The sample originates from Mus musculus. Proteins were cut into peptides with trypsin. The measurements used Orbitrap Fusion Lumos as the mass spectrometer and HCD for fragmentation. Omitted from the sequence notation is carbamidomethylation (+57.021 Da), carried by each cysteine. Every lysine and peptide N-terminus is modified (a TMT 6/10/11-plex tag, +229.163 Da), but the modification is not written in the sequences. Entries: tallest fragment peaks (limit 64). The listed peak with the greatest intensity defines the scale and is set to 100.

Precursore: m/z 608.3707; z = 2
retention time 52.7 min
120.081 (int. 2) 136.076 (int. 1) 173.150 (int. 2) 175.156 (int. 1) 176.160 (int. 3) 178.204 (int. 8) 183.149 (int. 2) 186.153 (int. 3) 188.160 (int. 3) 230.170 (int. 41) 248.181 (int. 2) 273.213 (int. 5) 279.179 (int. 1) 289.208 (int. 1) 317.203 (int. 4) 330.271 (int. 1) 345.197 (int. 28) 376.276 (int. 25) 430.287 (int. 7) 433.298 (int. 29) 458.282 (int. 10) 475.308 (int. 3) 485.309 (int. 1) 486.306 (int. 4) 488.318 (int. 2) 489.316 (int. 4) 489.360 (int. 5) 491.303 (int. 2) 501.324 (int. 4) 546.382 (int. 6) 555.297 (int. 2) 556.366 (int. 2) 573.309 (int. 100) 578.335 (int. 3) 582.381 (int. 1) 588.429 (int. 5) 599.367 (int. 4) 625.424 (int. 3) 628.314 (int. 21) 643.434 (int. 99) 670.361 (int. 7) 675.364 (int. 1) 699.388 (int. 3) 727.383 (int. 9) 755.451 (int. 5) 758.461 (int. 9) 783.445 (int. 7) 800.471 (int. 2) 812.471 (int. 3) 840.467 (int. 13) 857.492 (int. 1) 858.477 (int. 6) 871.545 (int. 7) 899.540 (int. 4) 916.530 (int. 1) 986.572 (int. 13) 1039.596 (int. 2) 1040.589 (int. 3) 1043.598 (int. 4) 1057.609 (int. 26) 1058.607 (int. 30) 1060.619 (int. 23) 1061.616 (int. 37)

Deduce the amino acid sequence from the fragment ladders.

From precursor m/z 608.3707 and charge 2+, the neutral mass comes to 1214.727 Da.

y-ion ladder, read starting at the C-terminus, from H2O plus a proton (19.018):
y1 376.276: +357.258 = K(+229.16)
y2 433.298: +57.022 = G
y3 546.382: +113.084 = L/I
y4 643.434: +97.052 = P
y5 758.461: +115.027 = D
y6 871.545: +113.084 = L/I
Spacing between the final y ion and MH+: 344.19 = D with the terminal +229.16

b series | from N-terminus | start H+ (1.007):
b1 345.197: +344.190 = D with the terminal +229.16
b2 458.282: +113.085 = L/I
b3 573.309: +115.027 = D
b4 670.361: +97.052 = P
b5 783.445: +113.084 = L/I
b6 840.467: +57.022 = G
Subtract the last b ion from the whole peptide (MH+, less water): 357.26 = K(+229.16)

Spectrum assigned to DLDPIGK (calc. 1214.728 Da). The masses do not tell L from I, so that choice is not read from the ladders.

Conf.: very strong, 99%
Fragment assignments:
230.170	whole tag
317.203	a1
345.197	b1
376.276	y1
430.287	a2
433.298	y2
458.282	b2
546.382	y3
555.297	b3-H2O
573.309	b3
599.367	precursor-H2O^2
625.424	y4-H2O
643.434	y4
670.361	b4
755.451	a5
758.461	y5
783.445	b5
812.471	a6
840.467	b6
871.545	y6